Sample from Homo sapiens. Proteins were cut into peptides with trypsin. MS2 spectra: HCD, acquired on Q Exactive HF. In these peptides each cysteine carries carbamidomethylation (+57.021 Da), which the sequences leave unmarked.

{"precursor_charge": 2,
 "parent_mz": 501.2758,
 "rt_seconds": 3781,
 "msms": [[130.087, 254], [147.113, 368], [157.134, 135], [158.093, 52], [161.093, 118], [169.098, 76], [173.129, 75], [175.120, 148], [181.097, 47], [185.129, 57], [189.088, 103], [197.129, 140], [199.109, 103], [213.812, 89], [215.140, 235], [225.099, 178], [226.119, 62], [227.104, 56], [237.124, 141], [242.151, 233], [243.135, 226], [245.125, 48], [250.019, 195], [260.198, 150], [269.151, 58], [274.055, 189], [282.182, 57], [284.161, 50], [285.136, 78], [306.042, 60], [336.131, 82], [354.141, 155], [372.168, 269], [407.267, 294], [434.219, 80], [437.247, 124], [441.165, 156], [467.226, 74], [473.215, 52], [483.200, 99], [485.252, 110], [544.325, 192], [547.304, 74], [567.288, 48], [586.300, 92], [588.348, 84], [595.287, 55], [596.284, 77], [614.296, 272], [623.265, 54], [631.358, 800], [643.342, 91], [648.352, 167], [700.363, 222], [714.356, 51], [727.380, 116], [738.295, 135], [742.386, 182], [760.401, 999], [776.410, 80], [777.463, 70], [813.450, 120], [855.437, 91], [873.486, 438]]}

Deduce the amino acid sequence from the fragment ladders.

A neutral mass of 1000.537 Da follows from the precursor at m/z 501.2758 with charge 2+.

y series, C-terminal residue first, counted from water plus a proton (19.018):
y1 147.113: +128.095 = K
y2 260.198: +113.085 = L/I
y3 407.267: +147.069 = F
y4 544.325: +137.058 = H
y5 631.358: +87.033 = S
y6 760.401: +129.043 = E
y7 873.486: +113.085 = L/I
Step from the final y ion to the whole peptide (MH+): 128.06 = possibly Q, or A + G (order not shown)

The b series is read from the N-terminus and starts from a proton (1.007):
b ion 242.151: +241.144 = possibly L/I + Q (order not shown)
b ion 595.287: +353.136 = a stretch of undetermined residues
b ion 855.437: +260.150 = possibly F + L/I (order not shown)
From the last b ion up to MH+ less water: 128.10 = K

So far the sequence reads <128.06>LESHFLK, with masses in place of the unread parts. Any L could be I.

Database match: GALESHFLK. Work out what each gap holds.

The gap of 128.06 is GA, calculated 128.059.
The peptide's calculated mass is 1000.534 Da.

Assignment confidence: 99%
Annotation: 760.40: y6 | 631.36: y5 | 873.49: y7 | 147.11: y1 | 407.27: y3 | 372.17: internal SHF | 130.09: y1-NH3 | 215.14: internal LE-CO | 242.15: b3 | 243.14: internal LE | 544.33: y4 | 742.39: y6-H2O | 225.10: internal SH | 354.14: internal ESH | 260.20: y2 | 157.13: internal AL-CO | 437.25: y7 2+ | 485.25: internal SHFL | 855.44: b8 | 336.13: internal ESH-H2O | 285.14: internal HF | 467.23: internal LESH | 185.13: internal AL | 595.29: b6 | 567.29: a6